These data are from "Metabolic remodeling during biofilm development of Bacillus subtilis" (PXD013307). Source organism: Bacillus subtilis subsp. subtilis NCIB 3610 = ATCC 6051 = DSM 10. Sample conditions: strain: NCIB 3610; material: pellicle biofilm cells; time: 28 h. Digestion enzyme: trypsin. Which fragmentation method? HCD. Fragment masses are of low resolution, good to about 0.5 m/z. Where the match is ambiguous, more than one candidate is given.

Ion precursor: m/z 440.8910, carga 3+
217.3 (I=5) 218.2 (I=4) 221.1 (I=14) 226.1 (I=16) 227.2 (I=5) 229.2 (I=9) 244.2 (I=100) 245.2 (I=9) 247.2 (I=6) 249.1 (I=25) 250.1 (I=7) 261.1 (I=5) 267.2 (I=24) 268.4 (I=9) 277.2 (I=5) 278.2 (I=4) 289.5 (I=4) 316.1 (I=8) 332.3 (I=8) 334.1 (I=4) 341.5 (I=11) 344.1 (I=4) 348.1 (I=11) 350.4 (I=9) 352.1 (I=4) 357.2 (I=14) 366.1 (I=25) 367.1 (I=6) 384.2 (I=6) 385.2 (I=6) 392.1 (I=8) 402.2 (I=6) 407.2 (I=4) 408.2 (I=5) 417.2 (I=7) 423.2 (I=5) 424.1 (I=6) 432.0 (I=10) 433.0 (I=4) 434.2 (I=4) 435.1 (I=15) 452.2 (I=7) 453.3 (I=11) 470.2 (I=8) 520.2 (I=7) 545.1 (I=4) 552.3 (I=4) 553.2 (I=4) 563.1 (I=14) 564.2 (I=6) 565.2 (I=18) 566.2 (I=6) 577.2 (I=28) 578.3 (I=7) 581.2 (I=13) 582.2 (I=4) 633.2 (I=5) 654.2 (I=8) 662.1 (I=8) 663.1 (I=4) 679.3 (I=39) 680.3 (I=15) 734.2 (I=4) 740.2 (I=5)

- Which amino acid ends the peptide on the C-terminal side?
  It is lysine (K).

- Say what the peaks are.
  - y2, 244.2
- y3, 357.2
- y4, 520.2
- y5, 577.2
- b2, 267.2
- b3, 366.1
- b4, 453.3
- b5, 581.2
- y2-H2O, 226.1
- b2-H2O, 249.1
- b3-H2O, 348.1
- b3 iso1, 367.1
- y5 iso1, 578.3
- b5 iso1, 582.2

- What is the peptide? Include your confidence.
  EHVSQYGYIPK (0.99)

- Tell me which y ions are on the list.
  y2, y3, y4 and y5.

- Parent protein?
  Maltose-6'-phosphate glucosidase (glvA, P54716), residues 223 to 233.

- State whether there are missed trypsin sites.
  Zero.

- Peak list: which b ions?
  b2, b3, b4 and b5.